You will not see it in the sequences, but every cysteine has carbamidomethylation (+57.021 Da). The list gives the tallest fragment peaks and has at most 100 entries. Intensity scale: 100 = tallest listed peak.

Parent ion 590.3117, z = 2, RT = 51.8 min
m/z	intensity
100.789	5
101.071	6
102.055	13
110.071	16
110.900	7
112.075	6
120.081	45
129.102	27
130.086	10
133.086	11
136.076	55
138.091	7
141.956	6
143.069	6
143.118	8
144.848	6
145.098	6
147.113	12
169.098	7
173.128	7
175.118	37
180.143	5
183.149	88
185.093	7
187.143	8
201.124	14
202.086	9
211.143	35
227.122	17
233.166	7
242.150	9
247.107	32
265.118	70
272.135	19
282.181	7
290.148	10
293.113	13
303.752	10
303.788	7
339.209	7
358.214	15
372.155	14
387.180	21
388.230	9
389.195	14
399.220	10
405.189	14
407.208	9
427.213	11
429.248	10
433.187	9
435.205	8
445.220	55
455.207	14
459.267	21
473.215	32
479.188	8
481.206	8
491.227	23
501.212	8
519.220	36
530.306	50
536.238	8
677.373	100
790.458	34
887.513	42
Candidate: EYPLFAAVNR
Match confidence: 0.99
Lower-ranked matches: none in contention
PTMs: none
Calculated mass: 1178.6084 Da
Precursor error: +0.4 ppm
Explained intensity: 55%
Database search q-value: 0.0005
Protein match: Dipeptidase B, isoform A (Dip-B, Q9VFQ9)
Species: Drosophila melanogaster
Neutral mass: 1178.609 Da
Fragment assignments:
- y6, 677.37
- PL-CO internal, 183.15
- a2, 265.12
- Imm-Y, 136.08
- y5, 530.31
- Imm-F, 120.08
- y8, 887.51
- y1, 175.12
- PL internal, 211.14
- y7, 790.46
- y4, 459.27
- y2-NH3, 272.14
- PLF internal, 358.21
- b3-H2O, 372.16
- a1, 102.06
- b2, 293.11
- PLFA internal, 429.25
- FAA internal, 290.15
- y3, 388.23
- AAV internal, 242.15

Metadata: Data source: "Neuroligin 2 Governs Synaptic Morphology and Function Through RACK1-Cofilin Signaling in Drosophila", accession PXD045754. In terms of species, the sample is from Drosophila melanogaster. Recorded for this sample: extract: affinity pull-down. Digestion was done with trypsin. MS2 spectra: HCD, acquired on Q Exactive.